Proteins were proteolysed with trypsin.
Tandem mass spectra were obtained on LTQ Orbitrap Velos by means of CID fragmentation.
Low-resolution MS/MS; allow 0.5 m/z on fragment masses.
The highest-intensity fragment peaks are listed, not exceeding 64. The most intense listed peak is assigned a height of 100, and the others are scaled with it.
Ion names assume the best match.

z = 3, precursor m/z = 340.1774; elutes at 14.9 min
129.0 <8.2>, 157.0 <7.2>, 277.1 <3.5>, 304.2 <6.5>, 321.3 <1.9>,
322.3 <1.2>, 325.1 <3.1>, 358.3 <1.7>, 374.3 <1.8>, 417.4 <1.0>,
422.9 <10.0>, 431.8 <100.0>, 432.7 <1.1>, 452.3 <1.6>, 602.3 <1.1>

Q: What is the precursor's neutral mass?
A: Evaluating 3 × (m/z − 1.00728) gives 1017.510 Da.

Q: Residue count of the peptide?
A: 9 residues.

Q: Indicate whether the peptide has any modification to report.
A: No modifications to list.

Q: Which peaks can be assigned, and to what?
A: y2 +ER (304.2) | y7(2+) (431.8) | b6 (602.3) | a2 (129.0) | b8(2+) or y7-H2O(2+) (422.9)

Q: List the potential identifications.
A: GVDKDSLER
Confidence: near certain, 99%

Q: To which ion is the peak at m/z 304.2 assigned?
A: Peak m/z 304.2 -> y2: the last 2 residues (ER), charge 1+.

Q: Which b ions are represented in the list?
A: b6.

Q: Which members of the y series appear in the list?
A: y2 and y7.

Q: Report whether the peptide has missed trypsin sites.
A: 1 (after K4).